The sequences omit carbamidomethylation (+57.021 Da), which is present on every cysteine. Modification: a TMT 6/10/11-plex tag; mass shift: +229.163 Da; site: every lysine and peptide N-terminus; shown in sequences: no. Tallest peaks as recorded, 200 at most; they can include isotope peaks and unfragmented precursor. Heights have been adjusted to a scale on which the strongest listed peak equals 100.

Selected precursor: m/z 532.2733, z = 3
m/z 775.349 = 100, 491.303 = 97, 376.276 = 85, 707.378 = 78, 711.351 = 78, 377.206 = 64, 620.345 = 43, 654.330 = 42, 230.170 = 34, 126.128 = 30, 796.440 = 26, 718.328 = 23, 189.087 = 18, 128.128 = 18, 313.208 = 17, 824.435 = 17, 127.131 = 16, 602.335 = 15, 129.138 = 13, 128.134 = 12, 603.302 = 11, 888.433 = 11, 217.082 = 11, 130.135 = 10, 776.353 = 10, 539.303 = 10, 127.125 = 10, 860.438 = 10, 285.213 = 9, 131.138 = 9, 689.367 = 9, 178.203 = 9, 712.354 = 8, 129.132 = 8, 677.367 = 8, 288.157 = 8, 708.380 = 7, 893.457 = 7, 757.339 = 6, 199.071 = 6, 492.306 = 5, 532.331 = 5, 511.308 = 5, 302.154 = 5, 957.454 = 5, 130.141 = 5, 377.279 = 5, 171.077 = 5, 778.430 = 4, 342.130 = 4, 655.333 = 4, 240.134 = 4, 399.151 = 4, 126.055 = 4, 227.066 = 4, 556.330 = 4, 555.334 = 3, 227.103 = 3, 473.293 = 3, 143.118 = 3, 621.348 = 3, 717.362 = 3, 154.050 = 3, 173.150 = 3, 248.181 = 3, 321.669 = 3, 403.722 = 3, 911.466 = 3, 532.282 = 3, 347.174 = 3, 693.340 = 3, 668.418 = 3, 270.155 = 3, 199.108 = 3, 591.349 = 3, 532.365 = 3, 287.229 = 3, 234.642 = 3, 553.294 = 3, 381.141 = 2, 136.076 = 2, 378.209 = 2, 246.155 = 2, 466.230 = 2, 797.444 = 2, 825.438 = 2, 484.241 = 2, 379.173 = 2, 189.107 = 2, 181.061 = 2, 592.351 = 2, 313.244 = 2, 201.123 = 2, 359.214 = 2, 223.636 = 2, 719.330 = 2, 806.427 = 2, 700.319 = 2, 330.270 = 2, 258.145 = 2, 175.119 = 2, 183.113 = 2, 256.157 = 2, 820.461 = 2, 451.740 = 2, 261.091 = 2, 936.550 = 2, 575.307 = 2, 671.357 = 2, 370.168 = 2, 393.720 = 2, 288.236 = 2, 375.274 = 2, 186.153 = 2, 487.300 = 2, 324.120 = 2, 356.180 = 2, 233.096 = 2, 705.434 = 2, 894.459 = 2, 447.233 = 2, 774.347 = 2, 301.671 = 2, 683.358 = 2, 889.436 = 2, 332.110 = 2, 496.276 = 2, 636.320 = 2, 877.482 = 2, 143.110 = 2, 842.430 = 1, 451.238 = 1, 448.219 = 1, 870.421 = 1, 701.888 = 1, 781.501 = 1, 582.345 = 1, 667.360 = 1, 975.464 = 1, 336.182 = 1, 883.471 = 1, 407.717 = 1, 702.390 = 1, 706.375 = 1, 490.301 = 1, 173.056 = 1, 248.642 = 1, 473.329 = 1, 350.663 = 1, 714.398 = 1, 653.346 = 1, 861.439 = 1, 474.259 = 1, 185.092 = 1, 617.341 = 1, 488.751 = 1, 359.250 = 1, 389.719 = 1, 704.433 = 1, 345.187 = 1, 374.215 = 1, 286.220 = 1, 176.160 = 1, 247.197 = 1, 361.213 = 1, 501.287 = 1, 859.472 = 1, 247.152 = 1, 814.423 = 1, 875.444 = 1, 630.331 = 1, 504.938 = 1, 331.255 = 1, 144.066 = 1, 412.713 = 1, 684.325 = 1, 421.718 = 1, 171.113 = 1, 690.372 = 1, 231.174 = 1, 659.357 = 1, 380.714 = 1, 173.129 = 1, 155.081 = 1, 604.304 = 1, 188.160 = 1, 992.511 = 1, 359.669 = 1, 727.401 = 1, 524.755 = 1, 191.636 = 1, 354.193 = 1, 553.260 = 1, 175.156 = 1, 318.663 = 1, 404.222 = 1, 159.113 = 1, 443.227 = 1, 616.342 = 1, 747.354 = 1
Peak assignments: 126.128 [tag reporter]; 127.125 [tag reporter]; 127.131 [tag reporter]; 128.128 [tag reporter]; 128.134 [tag reporter]; 129.132 [tag reporter]; 129.138 [tag reporter]; 130.135 [tag reporter]; 130.141 [tag reporter]; 131.138 [tag reporter]; 143.118 [int. GL-CO]; 171.113 [int. GL]; 173.056 [int. DG]; 173.129 [int. LS-CO]; 183.113 [int. LS-H2O]; 189.087 [int. SE-CO]; 199.071 [int. SE-H2O]; 199.108 [int. PE-CO]; 201.123 [int. LS]; 217.082 [int. SE]; 227.103 [int. PE]; 230.170 [intact tag]; 231.174 [intact tag M+1]; 240.134 [int. GLS-H2O]; 246.155 [y2^2]; 258.145 [int. GLS]; 301.671 [y3-H2O^2]; 324.120 [int. PED-H2O]; 332.110 [int. SED]; 342.130 [int. PED]; 345.187 [y4-H2O^2]; 354.193 [y4^2]; 359.250 [y1-NH3]; 376.276 [y1]; 377.206 [b1]; 377.279 [y1 M+1]; 378.209 [b1 M+1]; 399.151 [int. PEDG]; 473.293 [y2-H2O]; 474.259 [b2]; 491.303 [y2]; 492.306 [y2 M+1]; 539.303 [b3-CH4SO]; 575.307 [a3]; 602.335 [y3-H2O]; 603.302 [b3]; 604.304 [b3 M+1]; 620.345 [y3]; 621.348 [y3 M+1]; 654.330 [b4-CH4SO]; 655.333 [b4-CH4SO M+1]; 689.367 [y4-H2O]; 690.372 [y4-H2O M+1]; 700.319 [b4-H2O]; 707.378 [y4]; 708.380 [y4 M+1]; 711.351 [b5-CH4SO]; 712.354 [b5-CH4SO M+1]; 718.328 [b4]; 719.330 [b4 M+1]; 747.354 [a5]; 757.339 [b5-H2O]; 775.349 [b5]; 776.353 [b5 M+1]; 820.461 [y5]; 824.435 [b6-CH4SO]; 825.438 [b6-CH4SO M+1]; 859.472 [y6-H2O]; 860.438 [a6]; 861.439 [a6 M+1]; 870.421 [b6-H2O]; 877.482 [y6]; 888.433 [b6]; 889.436 [b6 M+1]; 911.466 [b7-CH4SO]; 957.454 [b7-H2O]; 975.464 [b7]; 992.511 [y7]
Top hit: M[+15.9949]PEDGLSEDK
Confidence in the match: 99%
Mods: oxidation on M1
Elemental formula: C61[13C]8H113N13[15N]2O25S
Mass error: +1.2 ppm
Taxon: Mus musculus
Precursor neutral mass: 1593.798 Da
Residues whose order the peaks leave open: none

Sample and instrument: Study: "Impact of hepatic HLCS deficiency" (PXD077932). The sample originates from Mus musculus. Experimental condition: run type: fraction series; material: liver; genotype: Hlcs floxed; time: 24 h fasted; tmt mix: eGFP-injected control and iCre-injected Hlcs liver knockout; fraction: 8. Enzyme used for proteolysis: trypsin. The fragmentation method was HCD, and the measurements were made on Orbitrap Fusion Lumos.